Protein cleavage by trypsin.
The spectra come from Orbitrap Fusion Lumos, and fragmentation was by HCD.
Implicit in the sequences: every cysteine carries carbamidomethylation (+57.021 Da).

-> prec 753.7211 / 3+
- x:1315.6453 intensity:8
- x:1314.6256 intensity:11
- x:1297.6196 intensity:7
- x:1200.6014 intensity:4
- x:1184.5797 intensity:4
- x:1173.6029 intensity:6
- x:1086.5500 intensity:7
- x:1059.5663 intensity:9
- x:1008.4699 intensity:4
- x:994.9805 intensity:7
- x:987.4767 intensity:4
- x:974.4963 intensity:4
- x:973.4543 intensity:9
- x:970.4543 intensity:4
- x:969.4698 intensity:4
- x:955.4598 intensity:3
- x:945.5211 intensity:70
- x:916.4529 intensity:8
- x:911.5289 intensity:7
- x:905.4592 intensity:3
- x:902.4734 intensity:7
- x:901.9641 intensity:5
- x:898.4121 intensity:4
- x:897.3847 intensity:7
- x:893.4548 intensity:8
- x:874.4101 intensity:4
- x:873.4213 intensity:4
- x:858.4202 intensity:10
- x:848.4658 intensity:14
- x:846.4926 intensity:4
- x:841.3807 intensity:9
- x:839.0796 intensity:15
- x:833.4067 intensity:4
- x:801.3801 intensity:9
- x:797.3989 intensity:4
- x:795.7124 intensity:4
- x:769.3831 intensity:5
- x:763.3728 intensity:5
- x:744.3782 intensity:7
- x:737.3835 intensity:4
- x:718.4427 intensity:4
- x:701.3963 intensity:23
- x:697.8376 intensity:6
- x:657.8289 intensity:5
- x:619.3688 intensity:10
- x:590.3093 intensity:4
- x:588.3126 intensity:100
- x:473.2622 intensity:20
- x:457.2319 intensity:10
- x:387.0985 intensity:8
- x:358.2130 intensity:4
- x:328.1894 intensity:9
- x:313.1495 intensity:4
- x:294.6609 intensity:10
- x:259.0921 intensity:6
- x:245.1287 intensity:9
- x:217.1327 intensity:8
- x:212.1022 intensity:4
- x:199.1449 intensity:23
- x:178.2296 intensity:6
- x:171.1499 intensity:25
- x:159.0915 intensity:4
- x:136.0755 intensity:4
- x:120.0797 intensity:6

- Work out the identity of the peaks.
  y5 (588.3126), y5 2+ (294.6609), y6 (701.3963), y7 (848.4658), y8 (945.5211), y8 2+ (473.2622), y9 (1059.5663), y10 (1173.6029), y16 2+ (901.9641), b2 (199.1449), b3 (328.1894), b4 (457.2319), b7 (769.3831), b8 (916.4529), b9 (973.4543), b10 (1086.5500), b11 (1200.6014), b12 (1314.6256), y2-NH3 (245.1287), y13-NH3 2+ (737.3835), y16-NH3 2+ (893.4548), b9-H2O (955.4598), b12-NH3 (1297.6196), a2 (171.1499), int. PN (212.1022), int. EE (259.0921), int. PNT (313.1495), int. PFL (358.2130), immonium F (120.0797), y16 2+ 13C (902.4734)

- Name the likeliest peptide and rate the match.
  * VVEEPNTFGLNNPFLPQTSR (prob. 99%)

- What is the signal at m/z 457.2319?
  That peak, m/z 457.2319, is b4: the first 4 residues (VVEE), charge 1+.

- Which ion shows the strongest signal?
  At m/z 588.3126 the ion is y5, which denotes the last 5 residues (PQTSR), charge 1+.